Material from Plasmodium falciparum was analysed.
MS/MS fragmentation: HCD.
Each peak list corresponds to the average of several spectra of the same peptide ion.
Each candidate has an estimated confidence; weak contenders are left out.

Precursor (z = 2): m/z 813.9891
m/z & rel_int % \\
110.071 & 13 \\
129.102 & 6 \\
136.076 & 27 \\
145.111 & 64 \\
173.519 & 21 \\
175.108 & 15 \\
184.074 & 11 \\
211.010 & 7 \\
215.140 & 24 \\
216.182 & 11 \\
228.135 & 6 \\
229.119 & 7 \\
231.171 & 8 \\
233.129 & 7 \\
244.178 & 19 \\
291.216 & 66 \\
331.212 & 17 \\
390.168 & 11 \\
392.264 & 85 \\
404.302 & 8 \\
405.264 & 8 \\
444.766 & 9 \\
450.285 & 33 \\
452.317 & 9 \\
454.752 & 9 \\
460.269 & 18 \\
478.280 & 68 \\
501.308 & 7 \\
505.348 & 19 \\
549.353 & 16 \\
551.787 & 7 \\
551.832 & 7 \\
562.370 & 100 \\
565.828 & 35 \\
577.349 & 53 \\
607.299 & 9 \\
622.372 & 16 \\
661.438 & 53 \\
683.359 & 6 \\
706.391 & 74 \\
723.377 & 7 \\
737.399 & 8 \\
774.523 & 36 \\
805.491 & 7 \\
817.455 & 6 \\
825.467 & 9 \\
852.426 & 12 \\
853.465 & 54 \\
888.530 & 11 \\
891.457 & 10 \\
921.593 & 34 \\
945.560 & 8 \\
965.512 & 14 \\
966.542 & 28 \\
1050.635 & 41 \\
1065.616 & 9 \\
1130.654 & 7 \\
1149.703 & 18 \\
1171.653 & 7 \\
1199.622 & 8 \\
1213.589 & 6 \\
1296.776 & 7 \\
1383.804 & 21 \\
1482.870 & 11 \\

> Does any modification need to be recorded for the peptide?
Yes, the following: an iTRAQ 4-plex tag on the N-terminus and an iTRAQ 4-plex tag on K12.

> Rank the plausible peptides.
#1 [+144.1021]-VSFVEFLVGITK[+144.1021] | 99%

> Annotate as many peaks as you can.
intact tag 145.111 | IT internal 215.140 | a1+ 216.182 | VE internal 229.119 | b1+ 244.178 | y1+ 291.216 | b2+ 331.212 | y2+ 392.264 | a3+ 450.285 | b3-H2O+ 460.269 | b3+ 478.280 | y3+ 505.348 | a4+ 549.353 | y4+ 562.370 | b4+ 577.349 | y5+ 661.438 | b5+ 706.391 | y6+ 774.523 | a6+ 825.467 | b6+ 853.465 | y7+ 921.593 | b7+ 966.542 | y8+ 1050.635 | b8+ 1065.616 | y9+ 1149.703 | y10+ 1296.776 | y11+ 1383.804

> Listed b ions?
b1, b2, b3, b4, b5, b6, b7 and b8.

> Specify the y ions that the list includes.
y1, y2, y3, y4, y5, y6, y7, y8, y9, y10 and y11.